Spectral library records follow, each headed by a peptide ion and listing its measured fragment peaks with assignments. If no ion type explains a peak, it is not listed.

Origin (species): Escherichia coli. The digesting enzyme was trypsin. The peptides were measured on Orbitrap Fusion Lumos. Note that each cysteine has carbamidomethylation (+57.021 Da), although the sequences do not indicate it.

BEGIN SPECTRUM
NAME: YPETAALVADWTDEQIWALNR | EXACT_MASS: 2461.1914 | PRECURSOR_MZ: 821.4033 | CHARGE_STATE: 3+
       m/z   Relative        Ion
   159.092       0.53     imm(W)
   175.119       0.16         y1
   187.071       0.11    int(AD)
   217.082       0.10    int(TD)
   227.102       0.17    int(PE)
   289.162       0.19         y2
   328.150       0.10   int(PET)
   402.246       0.17         y3
   470.224       0.13 int(PETAA)
   473.283       0.45         y4
   633.288       0.16         b6
   659.363       1.00         y5
   718.376       0.11         a7
   746.371       0.24         b7
   772.448       0.36         y6
   845.440       0.15         b8
   900.505       0.28         y7
  1029.547       0.13         y8
  1031.503       0.32        b10
  1144.573       0.23         y9
  1245.620       0.19        y10
END SPECTRUM
Reliability: confident